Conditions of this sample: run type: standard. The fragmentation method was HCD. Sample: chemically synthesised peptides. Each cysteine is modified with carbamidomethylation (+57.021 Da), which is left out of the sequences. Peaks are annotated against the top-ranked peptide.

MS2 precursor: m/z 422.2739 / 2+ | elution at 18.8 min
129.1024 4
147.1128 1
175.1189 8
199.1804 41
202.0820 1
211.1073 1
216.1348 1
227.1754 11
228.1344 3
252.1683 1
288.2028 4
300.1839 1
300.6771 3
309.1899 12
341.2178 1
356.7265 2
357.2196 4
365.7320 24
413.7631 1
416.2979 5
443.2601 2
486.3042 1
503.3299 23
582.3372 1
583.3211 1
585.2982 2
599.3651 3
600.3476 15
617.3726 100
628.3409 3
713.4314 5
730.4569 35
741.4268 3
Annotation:
y1 +R: 175.1189
y2 +L: 288.2028
y3 +K: 416.2979
y4 +S: 503.3299
y4(2+): 252.1683
y5 +N: 617.3726
y5(2+): 309.1899
y6 +L: 730.4569
y6(2+): 365.7320
b2 +IL: 227.1754
b3 +N: 341.2178
y4-NH3: 486.3042
y5-H2O: 599.3651
y5-NH3: 600.3476
y5-H2O(2+): 300.1839
y5-NH3(2+): 300.6771
y6-NH3: 713.4314
y6-H2O(2+): 356.7265
y6-NH3(2+): 357.2196
a2: 199.1804
precursor-NH3(2+): 413.7631
internal NS: 202.0820
internal SK: 216.1348
internal LN: 228.1344
internal LNSK: 443.2601
Best candidate: ILNSKLR
Confidence: 99%
Share of listed intensity explained: 95%; Bond coverage: 6 of 6; Order taken from the database: none